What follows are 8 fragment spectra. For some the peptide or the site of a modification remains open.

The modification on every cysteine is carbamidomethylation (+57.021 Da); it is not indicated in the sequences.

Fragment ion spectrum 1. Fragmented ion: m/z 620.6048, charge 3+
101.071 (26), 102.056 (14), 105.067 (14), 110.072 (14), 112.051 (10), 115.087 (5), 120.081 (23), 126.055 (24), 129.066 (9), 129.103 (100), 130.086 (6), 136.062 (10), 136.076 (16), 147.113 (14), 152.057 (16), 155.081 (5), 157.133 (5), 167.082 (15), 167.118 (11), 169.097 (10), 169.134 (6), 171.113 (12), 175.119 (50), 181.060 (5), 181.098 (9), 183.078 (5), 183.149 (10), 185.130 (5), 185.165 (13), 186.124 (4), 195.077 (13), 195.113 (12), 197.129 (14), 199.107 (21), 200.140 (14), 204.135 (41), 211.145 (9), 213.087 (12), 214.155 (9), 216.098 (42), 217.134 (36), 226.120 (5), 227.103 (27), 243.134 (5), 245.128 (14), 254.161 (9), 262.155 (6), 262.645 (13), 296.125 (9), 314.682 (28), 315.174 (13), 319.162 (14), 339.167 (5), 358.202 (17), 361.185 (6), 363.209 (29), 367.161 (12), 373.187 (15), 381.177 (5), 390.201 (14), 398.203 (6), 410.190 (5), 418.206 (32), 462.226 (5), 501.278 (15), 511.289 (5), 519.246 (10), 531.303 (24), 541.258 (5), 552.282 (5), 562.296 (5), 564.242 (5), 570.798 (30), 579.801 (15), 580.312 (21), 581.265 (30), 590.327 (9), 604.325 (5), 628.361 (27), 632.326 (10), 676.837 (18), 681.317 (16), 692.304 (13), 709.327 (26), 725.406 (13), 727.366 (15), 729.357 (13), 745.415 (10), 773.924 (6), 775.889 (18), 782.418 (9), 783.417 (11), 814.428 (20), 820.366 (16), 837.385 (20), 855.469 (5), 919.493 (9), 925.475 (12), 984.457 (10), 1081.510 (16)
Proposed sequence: SQVAS[+79.9663]PEPFQQYGGER (prob. 99%)
Monoisotopic mass: 1858.7887 Da | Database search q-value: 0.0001 | From protein: Uncharacterized protein (NCU07685, Q7S9L7)
Ions assigned: 101.071 -> immonium Q, 102.056 -> immonium E, 120.081 -> immonium F, 136.076 -> immonium Y, 175.119 -> y1, 181.098 -> y3^2, 216.098 -> b2, 361.185 -> y3, 373.187 -> int(PFQ), 410.190 -> y7-H2O^2, 418.206 -> y4, 541.258 -> y9^2, 552.282 -> b6-H3PO4, 564.242 -> y5-NH3, 581.265 -> y5, 681.317 -> b7-H3PO4, 692.304 -> y6-NH3, 709.327 -> y6, 820.366 -> y7-NH3, 837.385 -> y7, 984.457 -> y8, 1081.510 -> y9

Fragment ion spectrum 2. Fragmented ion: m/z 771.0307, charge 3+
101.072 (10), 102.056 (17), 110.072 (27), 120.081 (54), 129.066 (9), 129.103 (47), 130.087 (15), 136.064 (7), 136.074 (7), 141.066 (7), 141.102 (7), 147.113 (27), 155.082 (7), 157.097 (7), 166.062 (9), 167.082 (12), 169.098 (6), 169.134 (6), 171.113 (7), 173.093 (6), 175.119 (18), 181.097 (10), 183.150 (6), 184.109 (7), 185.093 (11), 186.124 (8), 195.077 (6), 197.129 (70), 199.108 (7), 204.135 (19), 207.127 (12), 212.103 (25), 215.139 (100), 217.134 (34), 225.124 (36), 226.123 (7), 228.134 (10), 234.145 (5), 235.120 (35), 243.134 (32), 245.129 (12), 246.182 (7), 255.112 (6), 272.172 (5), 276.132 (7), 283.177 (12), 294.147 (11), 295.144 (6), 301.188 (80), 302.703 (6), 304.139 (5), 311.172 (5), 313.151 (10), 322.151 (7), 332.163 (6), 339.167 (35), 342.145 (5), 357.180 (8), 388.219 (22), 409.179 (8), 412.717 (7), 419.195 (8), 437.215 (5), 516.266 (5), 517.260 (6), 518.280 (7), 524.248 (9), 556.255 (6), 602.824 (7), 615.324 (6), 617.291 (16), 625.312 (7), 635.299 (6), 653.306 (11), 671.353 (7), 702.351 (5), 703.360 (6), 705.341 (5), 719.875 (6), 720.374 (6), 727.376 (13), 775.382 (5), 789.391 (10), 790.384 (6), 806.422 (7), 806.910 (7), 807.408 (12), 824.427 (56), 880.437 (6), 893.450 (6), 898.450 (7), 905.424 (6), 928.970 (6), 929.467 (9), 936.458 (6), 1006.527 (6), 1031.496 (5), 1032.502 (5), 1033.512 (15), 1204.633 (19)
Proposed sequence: ELNPFSSPHPTLS[+79.9663]PPNQSPGK (prob. 95%) or ELNPFSSPHPT[+79.9663]LSPPNQSPGK (prob. 5%)
The site of the modification is ambiguous.
Monoisotopic mass: 2310.0682 Da | From protein: Zinc finger PHD-type domain-containing protein (NCU09388, Q7SCV6)
Ions assigned for the leading candidate: 101.072 -> immonium Q, 102.056 -> a1, 110.072 -> immonium H, 120.081 -> immonium F, 129.103 -> y1-H2O, 130.087 -> y1-NH3, 147.113 -> y1, 155.082 -> int(PG), 157.097 -> int(SP-CO), 167.082 -> int(SP-H2O), 171.113 -> int(PT-CO), 181.097 -> int(PT-H2O), 184.109 -> int(NP-CO), 185.093 -> int(SP), 186.124 -> y2-H2O, 199.108 -> int(PT), 204.135 -> y2, 212.103 -> int(NP), 215.139 -> a2, 217.134 -> int(PF-CO), 225.124 -> b2-H2O, 228.134 -> int(LN), 235.120 -> int(PH), 243.134 -> b2, 245.129 -> int(PF), 283.177 -> y3-H2O, 301.188 -> y3, 304.139 -> int(SPH-H2O), 313.151 -> int(QSP), 322.151 -> int(SPH), 332.163 -> int(PFS), 339.167 -> b3-H2O, 357.180 -> b3, 388.219 -> y4, 412.717 -> y8^2, 419.195 -> int(PFSS), 437.215 -> int(PPNQ), 524.248 -> int(PPNQS), 602.824 -> y12-H3PO4^2, 653.306 -> int(PFSSPH), 671.353 -> y13-H3PO4^2, 719.875 -> y14-H3PO4^2, 720.374 -> y14-H3PO4^2+i, 727.376 -> y7, 806.422 -> y8-H2O, 806.910 -> y16-H3PO4^2, 807.408 -> y8-NH3, 824.427 -> y8, 880.437 -> y17-H3PO4^2, 893.450 -> y9-H3PO4, 928.970 -> y18-H3PO4^2, 929.467 -> y18-H3PO4^2+i, 1006.527 -> y10-H3PO4, 1204.633 -> y12-H3PO4

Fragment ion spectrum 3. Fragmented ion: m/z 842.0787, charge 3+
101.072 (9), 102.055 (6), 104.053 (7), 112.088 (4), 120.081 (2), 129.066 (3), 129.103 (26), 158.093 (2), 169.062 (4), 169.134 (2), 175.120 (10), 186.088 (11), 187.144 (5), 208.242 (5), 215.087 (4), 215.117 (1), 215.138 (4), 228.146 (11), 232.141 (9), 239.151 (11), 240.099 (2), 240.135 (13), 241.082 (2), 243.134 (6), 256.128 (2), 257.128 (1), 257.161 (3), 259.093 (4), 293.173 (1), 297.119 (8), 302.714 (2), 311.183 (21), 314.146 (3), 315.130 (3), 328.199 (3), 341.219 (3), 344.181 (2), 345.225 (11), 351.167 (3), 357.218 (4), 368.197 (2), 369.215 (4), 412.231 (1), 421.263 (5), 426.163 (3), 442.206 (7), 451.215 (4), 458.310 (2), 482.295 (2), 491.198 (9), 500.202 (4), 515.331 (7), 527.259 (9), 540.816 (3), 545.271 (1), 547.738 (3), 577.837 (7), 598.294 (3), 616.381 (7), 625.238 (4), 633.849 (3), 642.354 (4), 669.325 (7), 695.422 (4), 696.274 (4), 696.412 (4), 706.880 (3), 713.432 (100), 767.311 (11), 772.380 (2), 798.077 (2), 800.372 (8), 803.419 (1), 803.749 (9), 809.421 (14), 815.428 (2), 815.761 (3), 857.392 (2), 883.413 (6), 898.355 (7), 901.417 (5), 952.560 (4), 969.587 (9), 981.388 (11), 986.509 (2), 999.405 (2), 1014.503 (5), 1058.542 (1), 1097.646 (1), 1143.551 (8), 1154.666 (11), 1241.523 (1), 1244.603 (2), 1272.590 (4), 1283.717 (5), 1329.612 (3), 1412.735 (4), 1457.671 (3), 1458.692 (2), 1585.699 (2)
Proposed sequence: RAT[+79.9663]TDAAMTLEEGQQKPTGILGR (prob. 90%) or RATT[+79.9663]DAAMTLEEGQQKPTGILGR (prob. 5%)
The site of the modification is ambiguous.
Monoisotopic mass: 2523.2153 Da | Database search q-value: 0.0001 | From protein: Pal1-domain-containing protein (NCU00687, Q7SHW7)
Ions assigned for the leading candidate: 101.072 -> immonium Q, 102.055 -> immonium E, 104.053 -> immonium M, 112.088 -> immonium R-NH3, 158.093 -> y1-NH3, 175.120 -> y1, 186.088 -> int(GQ), 187.144 -> int(TL-CO), 215.117 -> y2-NH3, 215.138 -> int(TL), 228.146 -> b2, 232.141 -> y2, 241.082 -> int(EE-H2O), 243.134 -> int(LE), 256.128 -> int(PTG), 257.161 -> int(QK), 259.093 -> int(EE), 297.119 -> int(EGQ-H2O), 311.183 -> b3-H3PO4, 314.146 -> int(GQQ), 315.130 -> int(EGQ), 328.199 -> y3-NH3, 341.219 -> int(GILG), 344.181 -> int(TLE), 345.225 -> y3, 357.218 -> y7^2, 369.215 -> int(PTGI), 412.231 -> b4-H3PO4, 421.263 -> y8^2, 451.215 -> b9-H3PO4^2, 458.310 -> y4, 482.295 -> int(PTGIL), 491.198 -> b9-H2O^2, 500.202 -> b9^2, 515.331 -> y5, 527.259 -> b5-H3PO4, 540.816 -> y10-NH3^2, 547.738 -> b10-H2O^2, 577.837 -> y11^2, 598.294 -> b6-H3PO4, 616.381 -> y6, 625.238 -> b5, 633.849 -> y12-NH3^2, 642.354 -> y12^2, 695.422 -> y7-H2O, 696.274 -> b6, 696.412 -> y7-NH3, 706.880 -> y13^2, 713.432 -> y7, 767.311 -> b7, 800.372 -> b8-H3PO4, 809.421 -> parent-H3PO4^3, 898.355 -> b8, 901.417 -> b9-H3PO4, 952.560 -> y9-NH3, 969.587 -> y9, 981.388 -> b9-H2O, 999.405 -> b9, 1014.503 -> b10-H3PO4, 1058.542 -> y20^2, 1097.646 -> y10, 1143.551 -> b11-H3PO4, 1154.666 -> y11, 1241.523 -> b11, 1272.590 -> b12-H3PO4, 1283.717 -> y12, 1329.612 -> b13-H3PO4, 1457.671 -> b14-H3PO4

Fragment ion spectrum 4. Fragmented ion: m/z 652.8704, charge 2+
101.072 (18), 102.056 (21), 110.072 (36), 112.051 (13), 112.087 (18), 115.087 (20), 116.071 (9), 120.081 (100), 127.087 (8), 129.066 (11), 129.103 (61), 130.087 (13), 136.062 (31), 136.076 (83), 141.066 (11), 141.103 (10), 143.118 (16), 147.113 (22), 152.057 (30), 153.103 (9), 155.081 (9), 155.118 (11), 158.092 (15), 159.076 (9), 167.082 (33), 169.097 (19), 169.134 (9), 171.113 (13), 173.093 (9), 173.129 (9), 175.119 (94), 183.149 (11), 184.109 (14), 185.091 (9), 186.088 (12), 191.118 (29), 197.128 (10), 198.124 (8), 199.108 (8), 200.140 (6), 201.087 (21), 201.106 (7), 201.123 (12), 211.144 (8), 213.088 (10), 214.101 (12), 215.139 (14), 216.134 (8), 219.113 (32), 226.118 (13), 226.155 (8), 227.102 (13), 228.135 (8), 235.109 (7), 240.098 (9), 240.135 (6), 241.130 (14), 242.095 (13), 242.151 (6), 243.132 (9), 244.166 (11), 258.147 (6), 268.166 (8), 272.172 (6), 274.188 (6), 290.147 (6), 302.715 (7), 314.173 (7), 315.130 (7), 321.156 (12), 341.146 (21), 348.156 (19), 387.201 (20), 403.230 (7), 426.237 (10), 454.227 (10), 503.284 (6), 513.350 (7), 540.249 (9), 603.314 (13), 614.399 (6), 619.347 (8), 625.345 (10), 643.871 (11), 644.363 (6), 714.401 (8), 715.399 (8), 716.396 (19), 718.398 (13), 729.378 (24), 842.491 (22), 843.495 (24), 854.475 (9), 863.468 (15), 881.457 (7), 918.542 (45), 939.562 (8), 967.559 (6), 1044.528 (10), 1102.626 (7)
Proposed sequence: [+42.0106]-STRPAVLSLYR (prob. 90%)
Monoisotopic mass: 1303.7248 Da | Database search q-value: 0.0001 | From protein: NADH dehydrogenase [ubiquinone] 1 beta subcomplex subunit 9 (NCU11258, A7UWA6)
Ions assigned: 102.056 -> a1, 112.087 -> immonium R-NH3, 136.076 -> immonium Y, 158.092 -> y1-NH3, 175.119 -> y1, 213.088 -> b2-H2O, 268.166 -> int(PAV), 321.156 -> y2-NH3, 387.201 -> b3, 643.871 -> parent-H2O^2, 644.363 -> parent-NH3^2, 854.475 -> b8, 918.542 -> y8, 939.562 -> a9, 967.559 -> b9

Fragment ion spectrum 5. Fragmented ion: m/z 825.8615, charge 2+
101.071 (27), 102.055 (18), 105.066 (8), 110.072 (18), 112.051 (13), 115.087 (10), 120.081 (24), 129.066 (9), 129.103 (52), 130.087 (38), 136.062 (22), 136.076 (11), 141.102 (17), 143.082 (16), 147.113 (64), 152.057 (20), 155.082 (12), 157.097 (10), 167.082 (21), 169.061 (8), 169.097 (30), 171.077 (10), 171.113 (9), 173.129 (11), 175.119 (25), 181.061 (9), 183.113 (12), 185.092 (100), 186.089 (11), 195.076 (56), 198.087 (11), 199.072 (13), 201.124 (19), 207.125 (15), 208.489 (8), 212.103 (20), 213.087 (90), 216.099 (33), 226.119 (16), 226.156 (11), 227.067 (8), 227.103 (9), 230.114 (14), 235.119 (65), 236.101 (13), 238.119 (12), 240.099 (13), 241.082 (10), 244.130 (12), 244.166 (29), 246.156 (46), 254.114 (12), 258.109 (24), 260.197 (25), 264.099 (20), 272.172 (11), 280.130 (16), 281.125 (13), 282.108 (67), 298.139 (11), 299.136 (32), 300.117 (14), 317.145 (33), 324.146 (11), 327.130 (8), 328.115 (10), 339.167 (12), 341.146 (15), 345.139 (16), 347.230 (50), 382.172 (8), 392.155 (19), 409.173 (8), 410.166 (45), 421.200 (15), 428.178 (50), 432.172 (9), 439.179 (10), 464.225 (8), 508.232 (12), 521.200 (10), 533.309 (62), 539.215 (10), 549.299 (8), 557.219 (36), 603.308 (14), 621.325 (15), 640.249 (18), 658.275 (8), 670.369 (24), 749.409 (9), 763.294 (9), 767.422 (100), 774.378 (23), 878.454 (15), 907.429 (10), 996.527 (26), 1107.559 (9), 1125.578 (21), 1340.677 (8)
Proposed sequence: [+42.0106]-S[+79.9663]TSQETQPHWSLK (prob. 50%) or [+42.0106]-ST[+79.9663]SQETQPHWSLK (prob. 35%) or [+42.0106]-STS[+79.9663]QETQPHWSLK (prob. 10%)
The site of the modification is ambiguous.
From protein: Orotidine 5'-phosphate decarboxylase (pyr-4, P05035)
Ions assigned for the leading candidate: 101.071 -> immonium Q, 102.055 -> immonium E, 110.072 -> immonium H, 129.103 -> y1-H2O, 130.087 -> y1-NH3, 147.113 -> y1, 213.087 -> b2-H3PO4, 260.197 -> y2, 299.136 -> int(TSQ-H2O), 300.117 -> b3-H3PO4, 317.145 -> int(TSQ), 327.130 -> int(SQE-H2O), 345.139 -> int(SQE), 347.230 -> y3, 421.200 -> int(PHW), 428.178 -> b4-H3PO4, 464.225 -> int(TQPH), 508.232 -> int(PHWS), 533.309 -> y4, 557.219 -> b5-H3PO4, 658.275 -> b6-H3PO4, 670.369 -> y5, 749.409 -> y6-H2O, 767.422 -> y6, 878.454 -> y7-NH3, 996.527 -> y8, 1107.559 -> y9-H2O, 1125.578 -> y9

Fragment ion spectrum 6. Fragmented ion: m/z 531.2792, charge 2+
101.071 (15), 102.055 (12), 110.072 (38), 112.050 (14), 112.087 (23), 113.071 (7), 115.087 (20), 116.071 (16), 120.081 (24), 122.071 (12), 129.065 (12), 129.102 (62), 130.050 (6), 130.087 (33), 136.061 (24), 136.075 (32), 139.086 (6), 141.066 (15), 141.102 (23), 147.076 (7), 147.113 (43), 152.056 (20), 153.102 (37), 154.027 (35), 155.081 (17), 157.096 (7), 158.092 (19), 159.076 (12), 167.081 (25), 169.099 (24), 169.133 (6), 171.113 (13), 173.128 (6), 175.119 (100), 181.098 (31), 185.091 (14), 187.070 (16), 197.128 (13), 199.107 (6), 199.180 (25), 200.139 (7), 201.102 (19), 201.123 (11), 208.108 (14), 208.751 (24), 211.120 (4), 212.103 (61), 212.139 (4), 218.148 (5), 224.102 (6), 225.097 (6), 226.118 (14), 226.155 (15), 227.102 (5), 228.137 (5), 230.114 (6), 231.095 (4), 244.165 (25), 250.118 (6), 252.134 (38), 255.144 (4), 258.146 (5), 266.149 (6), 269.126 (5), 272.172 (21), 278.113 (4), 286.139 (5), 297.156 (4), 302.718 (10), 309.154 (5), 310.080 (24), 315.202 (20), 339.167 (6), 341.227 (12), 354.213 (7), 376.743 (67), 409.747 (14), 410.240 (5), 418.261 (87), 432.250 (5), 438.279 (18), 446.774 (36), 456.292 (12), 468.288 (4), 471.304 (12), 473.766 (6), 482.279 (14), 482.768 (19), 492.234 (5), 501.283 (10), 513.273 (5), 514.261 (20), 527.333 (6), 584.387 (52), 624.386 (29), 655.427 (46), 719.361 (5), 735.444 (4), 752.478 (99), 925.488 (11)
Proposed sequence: AGT[+79.9663]PALRPAK (prob. 99%)
Monoisotopic mass: 1060.5430 Da | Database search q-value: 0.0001 | From protein: PHD-type domain-containing protein (NCU00423, Q7RXT5)
Ions assigned: 101.071 -> a2, 112.087 -> immonium R-NH3, 129.065 -> b2, 129.102 -> y1-H2O, 130.087 -> y1-NH3, 147.113 -> y1, 200.139 -> y2-H2O, 201.123 -> y2-NH3, 212.103 -> b3-H3PO4, 218.148 -> y2, 309.154 -> b4-H3PO4, 310.080 -> b3, 315.202 -> y3, 341.227 -> int(ALR), 376.743 -> y7^2, 418.261 -> y8-H3PO4^2, 438.279 -> int(PALR), 446.774 -> y9-H3PO4^2, 471.304 -> y4, 584.387 -> y5, 655.427 -> y6, 735.444 -> y7-NH3, 752.478 -> y7

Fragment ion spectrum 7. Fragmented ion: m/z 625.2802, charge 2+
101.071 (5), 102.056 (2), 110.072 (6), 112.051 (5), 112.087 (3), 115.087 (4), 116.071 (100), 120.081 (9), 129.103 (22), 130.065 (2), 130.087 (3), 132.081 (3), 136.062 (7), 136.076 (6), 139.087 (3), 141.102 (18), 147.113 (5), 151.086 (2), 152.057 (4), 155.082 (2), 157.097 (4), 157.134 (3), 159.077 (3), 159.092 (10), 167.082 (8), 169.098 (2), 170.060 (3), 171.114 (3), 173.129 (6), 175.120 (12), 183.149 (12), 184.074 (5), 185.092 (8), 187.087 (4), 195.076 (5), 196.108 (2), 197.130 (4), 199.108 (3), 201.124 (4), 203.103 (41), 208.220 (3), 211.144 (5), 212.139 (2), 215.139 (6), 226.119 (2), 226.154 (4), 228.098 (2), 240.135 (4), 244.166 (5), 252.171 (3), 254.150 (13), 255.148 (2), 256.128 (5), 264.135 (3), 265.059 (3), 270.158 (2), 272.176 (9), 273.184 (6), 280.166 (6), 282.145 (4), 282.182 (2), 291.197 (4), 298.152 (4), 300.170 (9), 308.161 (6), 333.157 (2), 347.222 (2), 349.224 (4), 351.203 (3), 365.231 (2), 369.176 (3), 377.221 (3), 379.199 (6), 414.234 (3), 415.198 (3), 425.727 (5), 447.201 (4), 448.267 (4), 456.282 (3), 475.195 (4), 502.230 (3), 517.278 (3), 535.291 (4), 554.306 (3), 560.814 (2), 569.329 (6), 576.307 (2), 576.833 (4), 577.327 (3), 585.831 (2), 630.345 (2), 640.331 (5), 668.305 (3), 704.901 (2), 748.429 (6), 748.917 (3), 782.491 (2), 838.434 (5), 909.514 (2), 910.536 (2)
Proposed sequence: LWDSPS[+79.9663]PLASP (prob. 85%) or LWDSPSPLAS[+79.9663]P (prob. 10%)
The site of the modification is ambiguous.
Monoisotopic mass: 1248.5428 Da | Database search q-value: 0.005 | From protein: Fungal specific transcription factor (col-20, Q7SGH7)
Ions assigned for the leading candidate: 116.071 -> y1, 159.092 -> immonium W, 185.092 -> y2-H2O, 203.103 -> y2, 256.128 -> y3-H2O, 272.176 -> a2, 282.182 -> int(PLA), 300.170 -> b2, 415.198 -> b3, 475.195 -> int(PS[+79.9663]PL), 502.230 -> b4, 668.305 -> b6-H3PO4

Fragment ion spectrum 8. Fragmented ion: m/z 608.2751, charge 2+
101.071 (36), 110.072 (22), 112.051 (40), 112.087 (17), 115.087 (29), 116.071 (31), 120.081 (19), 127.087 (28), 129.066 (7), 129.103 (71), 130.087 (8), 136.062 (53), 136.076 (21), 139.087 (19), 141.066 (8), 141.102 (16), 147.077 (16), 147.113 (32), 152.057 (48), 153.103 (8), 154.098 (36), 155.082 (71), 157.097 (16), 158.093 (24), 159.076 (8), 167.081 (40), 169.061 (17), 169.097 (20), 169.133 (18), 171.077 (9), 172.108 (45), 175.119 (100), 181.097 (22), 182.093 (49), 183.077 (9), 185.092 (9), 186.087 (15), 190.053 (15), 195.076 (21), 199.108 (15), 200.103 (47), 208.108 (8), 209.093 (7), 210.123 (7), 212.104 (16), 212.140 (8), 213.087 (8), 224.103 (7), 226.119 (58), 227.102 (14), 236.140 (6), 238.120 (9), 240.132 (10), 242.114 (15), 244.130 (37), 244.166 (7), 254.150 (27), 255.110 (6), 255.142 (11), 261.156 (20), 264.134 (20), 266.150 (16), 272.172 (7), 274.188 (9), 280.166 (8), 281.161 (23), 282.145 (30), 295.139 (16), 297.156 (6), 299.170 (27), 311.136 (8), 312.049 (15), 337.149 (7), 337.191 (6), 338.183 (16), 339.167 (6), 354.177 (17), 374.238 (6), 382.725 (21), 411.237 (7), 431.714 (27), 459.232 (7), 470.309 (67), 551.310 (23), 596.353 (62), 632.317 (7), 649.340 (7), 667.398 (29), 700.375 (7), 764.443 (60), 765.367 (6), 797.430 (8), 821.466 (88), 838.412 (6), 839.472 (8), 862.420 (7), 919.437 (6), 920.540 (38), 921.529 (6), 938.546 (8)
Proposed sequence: ANS[+79.9663]TIM[+15.9949]QLNK (prob. 65%) or ANST[+79.9663]IM[+15.9949]QLNK (prob. 25%)
The site of the modification is ambiguous.
From protein: Pyruvate carboxylase (suc, Q7SHV6)
Ions assigned for the leading candidate: 101.071 -> immonium Q, 129.103 -> y1-H2O, 130.087 -> y1-NH3, 147.113 -> y1, 158.093 -> a2, 169.061 -> b2-NH3, 186.087 -> b2, 244.130 -> y2-NH3, 255.110 -> b3-H3PO4, 261.156 -> y2, 374.238 -> y3, 632.317 -> y5-NH3, 649.340 -> y5

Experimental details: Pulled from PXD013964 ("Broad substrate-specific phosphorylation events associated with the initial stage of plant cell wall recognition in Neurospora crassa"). The analysed material came from Neurospora crassa. Enzyme used for proteolysis: trypsin. MS used: Q Exactive.